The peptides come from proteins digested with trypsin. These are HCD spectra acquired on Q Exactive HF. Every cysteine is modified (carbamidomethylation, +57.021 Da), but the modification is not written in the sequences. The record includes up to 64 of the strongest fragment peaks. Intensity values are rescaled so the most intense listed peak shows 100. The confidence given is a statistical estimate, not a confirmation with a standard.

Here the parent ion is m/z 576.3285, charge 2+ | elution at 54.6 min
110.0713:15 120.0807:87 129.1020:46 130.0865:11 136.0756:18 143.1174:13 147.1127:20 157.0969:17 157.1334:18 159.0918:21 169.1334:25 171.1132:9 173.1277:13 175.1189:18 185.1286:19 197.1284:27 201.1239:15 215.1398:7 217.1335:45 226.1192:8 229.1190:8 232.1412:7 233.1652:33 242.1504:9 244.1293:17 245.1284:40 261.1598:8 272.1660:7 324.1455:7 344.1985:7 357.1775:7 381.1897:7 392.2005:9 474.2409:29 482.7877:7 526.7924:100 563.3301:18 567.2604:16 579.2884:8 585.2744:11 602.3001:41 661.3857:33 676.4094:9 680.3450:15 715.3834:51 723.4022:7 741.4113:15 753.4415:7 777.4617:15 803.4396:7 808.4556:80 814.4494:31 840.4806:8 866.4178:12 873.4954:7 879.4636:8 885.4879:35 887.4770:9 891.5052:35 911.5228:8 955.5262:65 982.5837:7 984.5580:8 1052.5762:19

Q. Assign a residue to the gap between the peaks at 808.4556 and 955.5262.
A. Here the gap is 147.0706, a match for phenylalanine (F) with its residue mass of 147.0684.

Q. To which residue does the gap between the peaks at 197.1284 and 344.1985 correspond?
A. It works out to 147.0701, which fits phenylalanine (F) (residue mass 147.0684).

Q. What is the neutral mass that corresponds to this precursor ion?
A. The value is 1150.642 Da, the product of (m/z − 1.00728) and 2.

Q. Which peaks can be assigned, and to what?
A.
120.0807 → imm. F
129.1020 → y1-H2O
130.0865 → y1-NH3
147.1127 → y1
169.1334 → a2
197.1284 → b2
344.1985 → b3
526.7924 → y9 2+
661.3857 → y6
808.4556 → y7
955.5262 → y8
1052.5762 → y9

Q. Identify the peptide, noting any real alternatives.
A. VPFFSLQSVK
Confidence: high, 99%